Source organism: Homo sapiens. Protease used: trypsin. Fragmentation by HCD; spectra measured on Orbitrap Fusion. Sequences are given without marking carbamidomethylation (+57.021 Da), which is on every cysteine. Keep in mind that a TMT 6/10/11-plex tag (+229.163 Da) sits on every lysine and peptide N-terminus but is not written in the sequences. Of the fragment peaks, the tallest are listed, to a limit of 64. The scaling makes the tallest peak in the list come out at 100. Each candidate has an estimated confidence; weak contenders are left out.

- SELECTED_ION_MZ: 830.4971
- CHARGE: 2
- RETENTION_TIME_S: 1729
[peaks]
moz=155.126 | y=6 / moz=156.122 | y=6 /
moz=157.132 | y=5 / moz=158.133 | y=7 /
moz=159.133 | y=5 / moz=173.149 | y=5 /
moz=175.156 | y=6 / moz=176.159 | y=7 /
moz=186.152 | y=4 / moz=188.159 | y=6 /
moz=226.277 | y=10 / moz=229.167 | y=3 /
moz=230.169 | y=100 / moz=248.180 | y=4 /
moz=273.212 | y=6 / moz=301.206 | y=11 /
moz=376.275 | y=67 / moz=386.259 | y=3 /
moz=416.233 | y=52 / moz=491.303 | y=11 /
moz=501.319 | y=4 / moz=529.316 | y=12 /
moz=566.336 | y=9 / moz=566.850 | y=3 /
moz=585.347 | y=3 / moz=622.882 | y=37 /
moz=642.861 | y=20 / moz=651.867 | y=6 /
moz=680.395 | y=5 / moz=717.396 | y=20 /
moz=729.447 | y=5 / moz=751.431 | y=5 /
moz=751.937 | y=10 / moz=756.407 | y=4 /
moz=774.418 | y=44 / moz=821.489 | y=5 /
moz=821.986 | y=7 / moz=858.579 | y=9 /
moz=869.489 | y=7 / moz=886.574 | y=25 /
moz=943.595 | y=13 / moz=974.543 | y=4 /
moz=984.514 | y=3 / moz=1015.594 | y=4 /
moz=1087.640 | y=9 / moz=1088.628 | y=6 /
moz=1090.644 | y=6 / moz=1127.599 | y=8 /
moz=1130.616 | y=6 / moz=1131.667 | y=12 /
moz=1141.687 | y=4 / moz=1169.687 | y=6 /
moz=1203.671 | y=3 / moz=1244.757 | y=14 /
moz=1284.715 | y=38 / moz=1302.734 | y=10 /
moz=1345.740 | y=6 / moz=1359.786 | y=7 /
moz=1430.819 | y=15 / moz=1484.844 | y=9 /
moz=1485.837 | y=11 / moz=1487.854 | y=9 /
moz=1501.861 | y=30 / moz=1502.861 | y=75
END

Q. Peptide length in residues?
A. A total of 9 residues.

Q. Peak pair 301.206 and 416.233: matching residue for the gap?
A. A residue mass of 115.027, that of aspartate (D), matches the observed gap of 115.027.

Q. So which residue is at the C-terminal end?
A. K (lysine).

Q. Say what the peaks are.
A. 376.275 is y1 +K, 491.303 is y2 +D, 717.396 is y4 +PE, 774.418 is y5 +G, 1131.667 is y6 +K, 566.336 is y6^2+, 1244.757 is y7 +I, 622.882 is y7^2+, 1359.786 is y8 +D, 680.395 is y8^2+, 301.206 is b1 +A, 416.233 is b2 +D, 529.316 is b3 +I, 886.574 is b4 +K, 943.595 is b5 +G, 1169.687 is b7 +PE, 585.347 is b7^2+, 1284.715 is b8 +D, 642.861 is b8^2+, 756.407 is y5-H2O, 273.212 is a1, 501.319 is a3, 858.579 is a4, 1141.687 is a7, 821.489 is precursor-H2O^2+, 821.986 is precursor-NH3^2+, 230.169 is tag ion

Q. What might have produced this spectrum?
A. ADIKGPEDK
Chance of being right: 99%